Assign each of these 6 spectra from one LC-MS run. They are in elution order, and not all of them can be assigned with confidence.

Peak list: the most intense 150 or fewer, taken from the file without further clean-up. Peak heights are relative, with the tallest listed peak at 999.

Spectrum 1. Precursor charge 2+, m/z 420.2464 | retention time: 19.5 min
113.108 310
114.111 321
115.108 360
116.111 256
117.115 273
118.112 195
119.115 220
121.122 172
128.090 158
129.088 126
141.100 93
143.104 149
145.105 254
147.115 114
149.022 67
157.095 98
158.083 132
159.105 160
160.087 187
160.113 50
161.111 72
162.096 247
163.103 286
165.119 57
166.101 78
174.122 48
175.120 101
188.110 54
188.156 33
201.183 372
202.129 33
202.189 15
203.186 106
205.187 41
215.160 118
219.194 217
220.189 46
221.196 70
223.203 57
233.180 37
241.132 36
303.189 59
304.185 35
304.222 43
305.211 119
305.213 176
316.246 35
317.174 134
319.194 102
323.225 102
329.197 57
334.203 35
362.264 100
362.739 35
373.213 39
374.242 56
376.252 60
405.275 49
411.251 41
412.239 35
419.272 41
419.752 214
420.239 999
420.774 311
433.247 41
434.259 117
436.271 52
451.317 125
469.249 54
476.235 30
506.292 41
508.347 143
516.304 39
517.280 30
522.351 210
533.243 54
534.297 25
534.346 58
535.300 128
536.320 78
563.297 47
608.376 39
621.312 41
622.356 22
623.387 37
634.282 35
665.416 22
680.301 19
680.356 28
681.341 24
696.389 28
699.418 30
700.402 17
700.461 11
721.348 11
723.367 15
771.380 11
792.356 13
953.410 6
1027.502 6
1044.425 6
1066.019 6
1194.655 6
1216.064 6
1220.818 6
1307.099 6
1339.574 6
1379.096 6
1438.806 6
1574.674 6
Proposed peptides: not identified

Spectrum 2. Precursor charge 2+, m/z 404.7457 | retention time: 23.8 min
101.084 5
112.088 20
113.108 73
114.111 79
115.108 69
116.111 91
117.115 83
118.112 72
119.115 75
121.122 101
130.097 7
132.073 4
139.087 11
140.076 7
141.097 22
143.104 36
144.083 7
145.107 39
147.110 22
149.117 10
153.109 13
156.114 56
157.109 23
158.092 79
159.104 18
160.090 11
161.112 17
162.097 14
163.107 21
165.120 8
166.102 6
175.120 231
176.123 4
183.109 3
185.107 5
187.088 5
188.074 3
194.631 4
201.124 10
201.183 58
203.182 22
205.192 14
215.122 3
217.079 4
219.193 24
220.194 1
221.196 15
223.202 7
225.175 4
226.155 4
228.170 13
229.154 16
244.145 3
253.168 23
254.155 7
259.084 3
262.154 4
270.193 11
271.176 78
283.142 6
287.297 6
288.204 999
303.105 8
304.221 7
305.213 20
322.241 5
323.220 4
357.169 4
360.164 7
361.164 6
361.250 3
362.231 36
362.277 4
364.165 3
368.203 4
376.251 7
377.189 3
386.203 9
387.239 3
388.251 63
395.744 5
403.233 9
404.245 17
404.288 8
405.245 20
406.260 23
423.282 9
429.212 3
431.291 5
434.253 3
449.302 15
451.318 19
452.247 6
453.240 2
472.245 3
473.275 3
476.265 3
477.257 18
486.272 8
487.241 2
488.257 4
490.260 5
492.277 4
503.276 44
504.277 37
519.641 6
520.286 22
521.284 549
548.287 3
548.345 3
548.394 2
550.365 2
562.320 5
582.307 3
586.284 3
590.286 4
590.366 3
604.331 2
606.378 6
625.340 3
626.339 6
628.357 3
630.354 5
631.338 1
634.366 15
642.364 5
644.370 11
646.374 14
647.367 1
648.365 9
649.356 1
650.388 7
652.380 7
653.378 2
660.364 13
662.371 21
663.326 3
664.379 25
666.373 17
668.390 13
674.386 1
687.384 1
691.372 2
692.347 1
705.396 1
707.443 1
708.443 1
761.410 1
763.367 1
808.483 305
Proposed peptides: no reliable match

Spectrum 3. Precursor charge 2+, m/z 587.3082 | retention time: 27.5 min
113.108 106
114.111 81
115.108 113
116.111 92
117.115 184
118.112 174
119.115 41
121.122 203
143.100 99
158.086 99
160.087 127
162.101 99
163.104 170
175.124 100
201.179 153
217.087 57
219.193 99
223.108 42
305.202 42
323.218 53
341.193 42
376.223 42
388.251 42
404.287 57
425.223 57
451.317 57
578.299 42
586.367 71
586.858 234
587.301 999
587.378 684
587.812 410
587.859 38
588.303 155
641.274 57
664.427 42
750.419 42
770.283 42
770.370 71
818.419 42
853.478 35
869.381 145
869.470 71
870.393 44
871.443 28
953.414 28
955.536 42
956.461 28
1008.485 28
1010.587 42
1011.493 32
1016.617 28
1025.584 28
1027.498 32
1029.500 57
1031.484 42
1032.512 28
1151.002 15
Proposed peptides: not identified

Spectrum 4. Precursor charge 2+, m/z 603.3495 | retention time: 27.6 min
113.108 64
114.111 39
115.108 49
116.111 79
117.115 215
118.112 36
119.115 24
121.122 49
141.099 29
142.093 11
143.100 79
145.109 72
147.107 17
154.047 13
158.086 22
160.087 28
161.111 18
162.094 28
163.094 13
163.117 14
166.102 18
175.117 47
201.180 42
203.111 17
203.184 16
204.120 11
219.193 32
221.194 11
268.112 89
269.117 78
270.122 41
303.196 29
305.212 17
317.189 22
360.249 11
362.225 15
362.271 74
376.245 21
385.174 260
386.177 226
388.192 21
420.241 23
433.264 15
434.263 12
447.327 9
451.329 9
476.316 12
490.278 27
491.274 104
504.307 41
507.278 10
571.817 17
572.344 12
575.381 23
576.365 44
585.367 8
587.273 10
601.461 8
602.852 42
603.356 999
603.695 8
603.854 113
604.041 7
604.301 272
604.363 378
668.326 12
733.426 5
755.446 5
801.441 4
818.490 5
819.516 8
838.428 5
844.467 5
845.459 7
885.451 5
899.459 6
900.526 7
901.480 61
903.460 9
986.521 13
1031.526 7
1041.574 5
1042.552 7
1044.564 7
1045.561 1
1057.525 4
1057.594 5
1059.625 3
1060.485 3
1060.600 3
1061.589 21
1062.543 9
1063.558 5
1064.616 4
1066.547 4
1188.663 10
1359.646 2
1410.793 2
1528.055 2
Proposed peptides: unassigned

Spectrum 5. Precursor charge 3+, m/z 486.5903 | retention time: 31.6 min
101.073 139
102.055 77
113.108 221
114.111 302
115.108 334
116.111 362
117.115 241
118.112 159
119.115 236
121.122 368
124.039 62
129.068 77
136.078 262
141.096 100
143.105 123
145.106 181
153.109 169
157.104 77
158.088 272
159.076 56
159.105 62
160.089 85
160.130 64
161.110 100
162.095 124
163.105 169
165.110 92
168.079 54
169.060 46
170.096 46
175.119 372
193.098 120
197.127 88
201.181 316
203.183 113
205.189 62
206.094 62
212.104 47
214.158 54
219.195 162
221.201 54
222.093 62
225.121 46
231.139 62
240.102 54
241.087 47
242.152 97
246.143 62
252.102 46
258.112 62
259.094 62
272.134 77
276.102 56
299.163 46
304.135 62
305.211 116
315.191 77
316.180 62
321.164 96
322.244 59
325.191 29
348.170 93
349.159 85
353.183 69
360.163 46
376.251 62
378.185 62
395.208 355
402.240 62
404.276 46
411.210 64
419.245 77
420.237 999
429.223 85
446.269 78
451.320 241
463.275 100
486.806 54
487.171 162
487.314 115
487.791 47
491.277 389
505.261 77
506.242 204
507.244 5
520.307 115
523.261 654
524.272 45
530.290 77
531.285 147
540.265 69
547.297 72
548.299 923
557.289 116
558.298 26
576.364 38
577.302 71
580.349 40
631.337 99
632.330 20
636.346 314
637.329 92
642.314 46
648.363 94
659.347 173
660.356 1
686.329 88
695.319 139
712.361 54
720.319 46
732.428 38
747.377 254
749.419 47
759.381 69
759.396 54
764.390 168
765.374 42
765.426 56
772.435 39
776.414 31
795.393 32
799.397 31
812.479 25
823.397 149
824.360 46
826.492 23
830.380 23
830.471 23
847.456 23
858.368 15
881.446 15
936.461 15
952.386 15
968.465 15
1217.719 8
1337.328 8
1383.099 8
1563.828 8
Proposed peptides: unidentified

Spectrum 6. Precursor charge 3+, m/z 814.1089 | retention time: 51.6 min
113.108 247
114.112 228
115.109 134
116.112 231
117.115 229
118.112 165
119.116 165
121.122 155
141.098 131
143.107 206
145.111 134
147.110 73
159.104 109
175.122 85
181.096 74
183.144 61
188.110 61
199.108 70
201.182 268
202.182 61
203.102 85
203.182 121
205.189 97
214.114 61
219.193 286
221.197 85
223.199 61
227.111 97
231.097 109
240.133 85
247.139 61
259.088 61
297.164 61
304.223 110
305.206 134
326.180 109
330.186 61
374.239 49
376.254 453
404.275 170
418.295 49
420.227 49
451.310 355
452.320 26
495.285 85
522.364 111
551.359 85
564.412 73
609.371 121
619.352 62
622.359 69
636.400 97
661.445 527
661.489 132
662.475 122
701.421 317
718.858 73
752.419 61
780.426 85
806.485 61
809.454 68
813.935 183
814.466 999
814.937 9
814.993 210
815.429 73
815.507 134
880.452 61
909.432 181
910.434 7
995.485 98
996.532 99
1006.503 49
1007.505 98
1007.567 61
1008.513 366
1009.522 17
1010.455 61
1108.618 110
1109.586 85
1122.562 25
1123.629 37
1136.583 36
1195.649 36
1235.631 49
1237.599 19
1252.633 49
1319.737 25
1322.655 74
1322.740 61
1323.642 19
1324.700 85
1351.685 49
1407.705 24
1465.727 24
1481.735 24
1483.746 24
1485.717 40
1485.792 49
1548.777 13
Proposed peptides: not identified

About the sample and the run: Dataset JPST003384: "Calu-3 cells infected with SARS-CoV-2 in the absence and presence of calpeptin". In terms of species, the sample is from Homo sapiens. Sample details: strain: Calu-3; material: cells. The digesting enzyme was trypsin. Mass spectrometer: TripleTOF 5600.